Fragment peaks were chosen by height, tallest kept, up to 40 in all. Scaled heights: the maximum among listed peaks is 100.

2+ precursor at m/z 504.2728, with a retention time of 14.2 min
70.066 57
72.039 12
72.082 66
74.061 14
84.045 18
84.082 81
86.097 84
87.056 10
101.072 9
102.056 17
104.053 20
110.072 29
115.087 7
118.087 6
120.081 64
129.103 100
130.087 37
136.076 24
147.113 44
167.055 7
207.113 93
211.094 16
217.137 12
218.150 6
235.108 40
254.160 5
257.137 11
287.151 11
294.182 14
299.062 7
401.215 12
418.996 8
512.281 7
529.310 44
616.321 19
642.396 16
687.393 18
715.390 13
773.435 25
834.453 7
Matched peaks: 129.103: y1-H2O, 207.113: a2, 86.097: imm(L/I), 84.082: imm(K-NH3), 120.081: imm(F), 70.066: imm(P), 147.113: y1, 529.310: y4, 235.108: b2, 130.087: y1-NH3, 773.435: y6, 104.053: imm(M), 84.045: imm(E-H2O), 102.056: imm(E), 642.396: y5, 512.281: y4-NH3, 254.160: PR internal
Potential peptides: {"SFMIPREK": 0.98}
Formula: C45H74N12O12S
Intensity explained: 69%
Bond coverage: 4 of 7
Protein match: CBS domain-containing protein (NITMOv2_1775, A0A0K2GB69)
Neutral mass: 1006.531 Da

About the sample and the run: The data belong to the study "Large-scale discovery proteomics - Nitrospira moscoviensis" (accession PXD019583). Derived from Nitrospira moscoviensis. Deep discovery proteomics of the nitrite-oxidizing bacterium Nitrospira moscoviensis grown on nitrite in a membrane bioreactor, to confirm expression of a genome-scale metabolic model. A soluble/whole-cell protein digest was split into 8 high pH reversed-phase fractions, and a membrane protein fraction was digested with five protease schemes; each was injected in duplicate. The sample: strain: M-1; genome: NZ_CP011801.1; material: cells; medium: NOB mineral salts medium with nitrite; setting: membrane bioreactor, steady state; extract: membrane protein fraction (DDM solubilised). The digest was prepared with trypsin. Spectrometer: Q Exactive.